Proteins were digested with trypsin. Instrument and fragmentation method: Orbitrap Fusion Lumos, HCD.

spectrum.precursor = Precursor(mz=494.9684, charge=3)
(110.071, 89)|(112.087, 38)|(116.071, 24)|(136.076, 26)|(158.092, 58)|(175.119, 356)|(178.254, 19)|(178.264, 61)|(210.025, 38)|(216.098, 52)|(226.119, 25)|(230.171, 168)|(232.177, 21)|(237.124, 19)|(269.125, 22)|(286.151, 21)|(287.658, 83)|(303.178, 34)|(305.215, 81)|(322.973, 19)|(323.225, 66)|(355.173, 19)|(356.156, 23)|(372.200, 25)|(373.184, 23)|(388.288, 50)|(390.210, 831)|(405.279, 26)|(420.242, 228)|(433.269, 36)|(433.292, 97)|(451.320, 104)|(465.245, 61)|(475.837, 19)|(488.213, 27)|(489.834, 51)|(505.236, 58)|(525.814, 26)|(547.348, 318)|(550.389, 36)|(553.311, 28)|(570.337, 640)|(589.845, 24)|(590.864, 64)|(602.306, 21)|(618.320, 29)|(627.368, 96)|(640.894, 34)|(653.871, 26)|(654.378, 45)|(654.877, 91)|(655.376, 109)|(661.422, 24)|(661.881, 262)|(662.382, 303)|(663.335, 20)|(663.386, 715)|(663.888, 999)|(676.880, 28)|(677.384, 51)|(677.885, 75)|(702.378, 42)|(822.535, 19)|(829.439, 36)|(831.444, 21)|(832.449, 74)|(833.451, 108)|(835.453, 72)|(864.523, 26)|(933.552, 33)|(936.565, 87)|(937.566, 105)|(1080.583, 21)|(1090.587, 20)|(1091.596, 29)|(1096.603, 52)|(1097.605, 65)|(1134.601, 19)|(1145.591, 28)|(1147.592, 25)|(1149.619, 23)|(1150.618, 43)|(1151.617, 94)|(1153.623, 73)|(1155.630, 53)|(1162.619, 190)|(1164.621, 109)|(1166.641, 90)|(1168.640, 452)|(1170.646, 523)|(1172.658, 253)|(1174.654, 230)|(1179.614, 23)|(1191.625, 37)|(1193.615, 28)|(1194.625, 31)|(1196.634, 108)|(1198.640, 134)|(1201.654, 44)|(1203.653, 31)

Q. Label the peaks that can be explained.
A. 112.09 is imm R-NH3, 158.09 is y1-NH3, 175.12 is y1, 286.15 is y2-NH3, 303.18 is y2, 305.22 is whole tag, 372.20 is y3-H2O, 373.18 is y3-NH3, 390.21 is y3, 405.28 is a1, 433.27 is b1, 433.29 is b2++, 488.21 is y4-NH3, 489.83 is b3++, 505.24 is y4, 525.81 is y6++, 547.35 is b4++, 590.86 is b5++, 618.32 is y5

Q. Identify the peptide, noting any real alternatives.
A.
1. [+304.2071]-QK[+304.2071]LDSQR: high

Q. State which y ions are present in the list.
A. y1, y2, y3, y4, y5 and y6.

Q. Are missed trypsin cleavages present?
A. The peptide has 1, after K2.